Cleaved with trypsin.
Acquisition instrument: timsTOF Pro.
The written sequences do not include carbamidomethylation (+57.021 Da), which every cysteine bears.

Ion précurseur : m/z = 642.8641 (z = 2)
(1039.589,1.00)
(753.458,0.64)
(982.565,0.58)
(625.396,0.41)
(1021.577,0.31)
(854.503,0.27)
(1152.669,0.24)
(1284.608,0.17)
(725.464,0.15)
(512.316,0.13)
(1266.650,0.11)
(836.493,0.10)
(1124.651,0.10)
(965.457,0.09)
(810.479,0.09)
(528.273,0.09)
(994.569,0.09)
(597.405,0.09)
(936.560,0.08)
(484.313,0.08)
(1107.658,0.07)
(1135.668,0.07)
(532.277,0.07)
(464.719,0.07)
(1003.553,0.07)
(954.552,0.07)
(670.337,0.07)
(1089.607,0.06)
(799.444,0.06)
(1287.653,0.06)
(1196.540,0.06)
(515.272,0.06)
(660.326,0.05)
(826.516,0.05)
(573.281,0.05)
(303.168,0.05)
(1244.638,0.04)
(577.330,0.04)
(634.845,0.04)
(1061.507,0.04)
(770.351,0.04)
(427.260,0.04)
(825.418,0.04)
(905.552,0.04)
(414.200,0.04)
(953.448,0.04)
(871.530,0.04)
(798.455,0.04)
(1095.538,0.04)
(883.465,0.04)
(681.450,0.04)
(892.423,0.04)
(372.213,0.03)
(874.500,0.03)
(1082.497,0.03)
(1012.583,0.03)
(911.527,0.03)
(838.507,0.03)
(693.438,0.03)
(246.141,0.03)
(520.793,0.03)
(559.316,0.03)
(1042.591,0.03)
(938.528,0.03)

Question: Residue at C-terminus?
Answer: Residue: asparagine (N).

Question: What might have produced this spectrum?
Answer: LREILQTQGLN (prob. 0.99)

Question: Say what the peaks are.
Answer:
y2 246.141
y3 303.168
y5 532.277
y6 660.326
b4 512.316
b5 625.396
b6 753.458
b7 854.503
b8 982.565
b9 1039.589
b10 1152.669
y4-NH3 414.200
b7-H2O 836.493
b9-H2O 1021.577
a5 597.405
a6 725.464
a7 826.516

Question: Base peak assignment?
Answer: The peak at m/z 1039.589 is the ion b9, which here means the first 9 residues (LREILQTQG), charge 1+.